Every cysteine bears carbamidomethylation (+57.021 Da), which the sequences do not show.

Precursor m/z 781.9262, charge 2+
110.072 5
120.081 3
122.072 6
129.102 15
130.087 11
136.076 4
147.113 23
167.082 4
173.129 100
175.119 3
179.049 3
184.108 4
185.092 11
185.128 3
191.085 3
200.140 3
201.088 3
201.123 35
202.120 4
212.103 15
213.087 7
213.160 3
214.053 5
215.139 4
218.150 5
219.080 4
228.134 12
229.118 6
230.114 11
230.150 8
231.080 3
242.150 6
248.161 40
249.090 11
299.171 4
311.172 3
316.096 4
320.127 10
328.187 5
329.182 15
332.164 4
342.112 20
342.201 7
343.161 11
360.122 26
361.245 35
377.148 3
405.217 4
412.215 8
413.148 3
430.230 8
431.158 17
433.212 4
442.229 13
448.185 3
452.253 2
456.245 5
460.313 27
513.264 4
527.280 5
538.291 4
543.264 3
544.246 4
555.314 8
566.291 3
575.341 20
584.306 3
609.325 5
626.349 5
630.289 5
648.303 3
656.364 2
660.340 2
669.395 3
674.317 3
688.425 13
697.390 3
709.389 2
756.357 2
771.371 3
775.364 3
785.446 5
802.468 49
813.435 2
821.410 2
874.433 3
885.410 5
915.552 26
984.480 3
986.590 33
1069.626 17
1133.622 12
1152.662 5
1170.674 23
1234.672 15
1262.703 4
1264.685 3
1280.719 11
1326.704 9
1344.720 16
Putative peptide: SLQTM(ox)AINLDVLTK
Confidence in the match: firm, 99%
Error: -0.4 ppm
Matched intensity: 75%
Backbone bonds with an ion: 12 of 13
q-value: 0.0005
Protein match: Transcription elongation factor (LOC118273714, A0A2H1WPL0)
Location: 34-47
Measured neutral mass: 1561.838 Da
Order not shown by the fragments: S1-L2
Ions assigned: 147.113 = y1, 248.161 = y2, 361.245 = y3, 460.313 = y4, 575.341 = y5, 688.425 = y6, 802.468 = y7, 915.552 = y8, 986.590 = y9, 1133.622 = y10, 1234.672 = y11, 201.123 = b2, 329.182 = b3, 430.230 = b4, 648.303 = b6, 129.102 = y1-H2O, 130.087 = y1-NH3, 230.150 = y2-H2O, 785.446 = y7-NH3, 1069.626 = y10-CH4SO, 1170.674 = y11-CH4SO, 609.325 = y11-NH3^2, 1344.720 = y12-H2O, 311.172 = b3-H2O, 412.215 = b4-H2O, 513.264 = b5-CH4SO, 584.306 = b6-CH4SO, 630.289 = b6-H2O, 697.390 = b7-CH4SO, 173.129 = a2, 185.128 = AI internal, 191.085 = M(ox)A-CO internal, 200.140 = IN-CO internal, 202.120 = QT-CO internal, 212.103 = QT-H2O internal, 213.160 = VL internal, 215.139 = LT internal, 219.080 = M(ox)A internal, 228.134 = IN internal, 229.118 = LD internal, 230.114 = QT internal, 231.080 = TM(ox)-H2O internal, 242.150 = LQ internal, 249.090 = TM(ox) internal, 299.171 = AIN internal, 320.127 = TM(ox)A internal, 328.187 = LDV internal, 332.164 = M(ox)AI internal, 343.161 = NLD internal, 377.148 = QTM(ox) internal, 433.212 = TM(ox)AI internal, 442.229 = NLDV internal, 448.185 = QTM(ox)A internal, 456.245 = INLD internal

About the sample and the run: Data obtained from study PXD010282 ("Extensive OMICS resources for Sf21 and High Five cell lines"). The study covers Spodoptera frugiperda and Trichoplusia ni. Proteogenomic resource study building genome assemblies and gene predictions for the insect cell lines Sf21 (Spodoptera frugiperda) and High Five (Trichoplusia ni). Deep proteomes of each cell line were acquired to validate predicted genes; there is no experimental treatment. Conditions of this sample: strain: Sf21; material: cells; extract: tryptic peptides, high pH reversed-phase prefractionated; method: MaxQuant Andromeda peak list, HCD FTMS. Digestion was done with trypsin. Where isotope peaks gave a fragment's charge, it was converted to its singly charged m/z.